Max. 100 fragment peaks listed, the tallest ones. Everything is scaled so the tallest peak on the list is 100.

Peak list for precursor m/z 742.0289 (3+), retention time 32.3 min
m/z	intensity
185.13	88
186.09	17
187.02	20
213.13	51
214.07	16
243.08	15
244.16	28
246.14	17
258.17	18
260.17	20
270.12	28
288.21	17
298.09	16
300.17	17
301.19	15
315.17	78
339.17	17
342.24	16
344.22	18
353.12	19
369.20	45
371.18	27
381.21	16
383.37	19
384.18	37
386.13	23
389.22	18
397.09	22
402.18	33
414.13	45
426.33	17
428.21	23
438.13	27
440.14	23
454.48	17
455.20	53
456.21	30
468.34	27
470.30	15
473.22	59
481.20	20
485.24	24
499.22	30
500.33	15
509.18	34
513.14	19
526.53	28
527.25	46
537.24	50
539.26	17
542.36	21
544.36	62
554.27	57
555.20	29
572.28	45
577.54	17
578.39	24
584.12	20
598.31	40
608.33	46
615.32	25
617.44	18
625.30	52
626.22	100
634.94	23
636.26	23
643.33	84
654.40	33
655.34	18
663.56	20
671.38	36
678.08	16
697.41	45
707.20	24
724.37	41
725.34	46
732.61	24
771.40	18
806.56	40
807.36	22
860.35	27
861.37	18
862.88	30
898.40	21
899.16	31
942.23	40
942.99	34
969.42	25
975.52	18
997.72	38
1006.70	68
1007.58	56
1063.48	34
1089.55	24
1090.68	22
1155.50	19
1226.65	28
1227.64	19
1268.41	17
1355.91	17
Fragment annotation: 260.17: y2, 389.22: y3, 617.44: y5, 402.18: y7^2+, 860.35: y8, 975.52: y9, 1089.55: y10, 1226.65: y11, 806.56: y15^2+, 862.88: y16^2+, 898.40: y17^2+, 942.23: y18^2+, 1006.70: y19^2+, 671.38: y19^3+, 1063.48: y20^2+, 213.13: b2, 342.24: b3, 625.30: b12^2+, 371.18: y3-18, 185.13: a2, 861.37: y8 M+1, 1227.64: y11 M+1
Best candidate: VLESAIANAEHNDGADIDELK
Reliability: 99%
Other possibilities: -
Modified residues: none | Elemental formula: C93H150N26O37 | Error: -0.3 ppm | Matched intensity: 24% | Measured neutral mass: 2223.065 Da | Residues the ladder does not order: A7-E10, A15-D16, I17-D18, L20-K21

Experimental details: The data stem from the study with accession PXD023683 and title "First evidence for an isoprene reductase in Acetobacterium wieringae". Pooled cell aggregates bead-beaten, 30 kDa filter washed, FASP with DTT/iodoacetamide and trypsin; nanoLC C18 30 min gradient, Orbitrap Fusion Lumos positive ESI data-dependent acquisition, label-free. The sample: organism: enrichment culture (Acetobacterium wieringae and Comamonas sp.); material: cells; medium: H2/bicarbonate minimal medium; treatment: no isoprene; time: 10 days. The digesting enzyme was trypsin. The mass spectrometer used was Orbitrap Fusion Lumos, with HCD as the fragmentation method. MS2 resolution: low (0.5 m/z tolerance).